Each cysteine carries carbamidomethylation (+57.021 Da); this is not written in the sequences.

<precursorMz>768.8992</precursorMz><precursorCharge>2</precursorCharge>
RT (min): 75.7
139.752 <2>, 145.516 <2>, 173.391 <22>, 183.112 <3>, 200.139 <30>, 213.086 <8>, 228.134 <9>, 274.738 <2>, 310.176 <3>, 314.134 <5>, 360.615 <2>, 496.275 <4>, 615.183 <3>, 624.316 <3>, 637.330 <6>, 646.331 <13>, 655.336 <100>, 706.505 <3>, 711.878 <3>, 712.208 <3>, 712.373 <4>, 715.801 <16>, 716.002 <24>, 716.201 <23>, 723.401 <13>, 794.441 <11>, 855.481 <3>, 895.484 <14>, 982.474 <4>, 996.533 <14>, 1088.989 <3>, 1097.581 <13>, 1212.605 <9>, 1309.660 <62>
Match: no reliable match

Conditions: Organism of origin: Ferrimicrobium acidiphilum DSM 19497. The sample: run type: fraction series; strain: DSM 19497; material: cells; fraction: basic reverse phase fraction 07. Digestion was done with trypsin. Instrument used: Orbitrap Fusion. Fragmentation used: HCD.